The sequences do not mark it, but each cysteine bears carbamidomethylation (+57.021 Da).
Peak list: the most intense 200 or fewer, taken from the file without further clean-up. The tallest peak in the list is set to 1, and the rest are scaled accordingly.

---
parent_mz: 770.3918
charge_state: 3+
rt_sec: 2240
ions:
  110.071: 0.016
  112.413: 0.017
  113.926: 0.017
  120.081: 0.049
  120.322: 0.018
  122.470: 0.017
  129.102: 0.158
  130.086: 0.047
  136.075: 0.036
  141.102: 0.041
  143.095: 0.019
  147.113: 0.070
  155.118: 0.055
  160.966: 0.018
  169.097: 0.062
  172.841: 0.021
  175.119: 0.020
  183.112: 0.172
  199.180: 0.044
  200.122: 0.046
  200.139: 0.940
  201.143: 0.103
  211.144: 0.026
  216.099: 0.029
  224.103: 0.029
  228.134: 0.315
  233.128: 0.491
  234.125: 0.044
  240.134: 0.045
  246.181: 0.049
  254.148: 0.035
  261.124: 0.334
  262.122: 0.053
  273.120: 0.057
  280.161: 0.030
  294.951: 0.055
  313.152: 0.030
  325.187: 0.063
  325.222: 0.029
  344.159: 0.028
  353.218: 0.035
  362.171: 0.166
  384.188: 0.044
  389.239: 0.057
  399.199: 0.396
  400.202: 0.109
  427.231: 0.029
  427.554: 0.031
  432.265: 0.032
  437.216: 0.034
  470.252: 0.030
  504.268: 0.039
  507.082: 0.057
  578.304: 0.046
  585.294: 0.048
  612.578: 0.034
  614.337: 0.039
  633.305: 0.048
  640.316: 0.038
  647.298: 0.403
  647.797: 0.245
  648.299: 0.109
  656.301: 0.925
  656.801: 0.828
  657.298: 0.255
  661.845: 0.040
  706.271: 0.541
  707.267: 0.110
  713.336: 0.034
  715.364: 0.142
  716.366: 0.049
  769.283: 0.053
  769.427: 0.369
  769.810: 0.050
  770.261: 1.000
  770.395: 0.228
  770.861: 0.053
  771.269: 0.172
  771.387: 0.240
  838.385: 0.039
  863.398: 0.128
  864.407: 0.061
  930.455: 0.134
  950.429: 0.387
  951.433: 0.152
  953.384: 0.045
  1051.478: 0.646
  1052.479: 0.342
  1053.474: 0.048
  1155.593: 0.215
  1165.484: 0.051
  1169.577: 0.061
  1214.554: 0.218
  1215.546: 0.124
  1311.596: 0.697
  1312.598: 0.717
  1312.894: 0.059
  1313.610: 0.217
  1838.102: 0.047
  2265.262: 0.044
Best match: [+42.0106]-GRLFVRNLPYTSTEEDLEK [highly likely]
Molecular formula: C102H161N27O34; Monoisotopic mass: 2308.1699 Da; Intensity explained: 47%; Species: Homo sapiens; Precursor neutral mass: 2308.154 Da; Residues whose order the peaks leave open: G1-L8, P9-Y10, T13-E14, L17-E18
Fragment matches: 120.081: imm F; 129.102: y1-H2O; 130.086: y1-NH3; 136.075: imm Y; 147.113: y1; 325.187: internal NLP; 344.159: internal PYT-H2O; 362.171: internal PYT; 389.239: y3; 504.268: y4; 633.305: y5; 647.298: y11-H2O(2+); 647.797: y11-H2O(2+) M+1; 648.299: y11-H2O(2+) M+2; 656.301: y11(2+); 656.801: y11(2+) M+1; 657.298: y11(2+) M+2; 770.395: precursor(3+); 863.398: y7; 864.407: y7 M+1; 950.429: y8; 951.433: y8 M+1; 1051.478: y9; 1052.479: y9 M+1; 1053.474: y9 M+2; 1311.596: y11; 1312.598: y11 M+1; 1313.610: y11 M+2

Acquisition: The sample under study is from Homo sapiens. Fragmentation mode: HCD.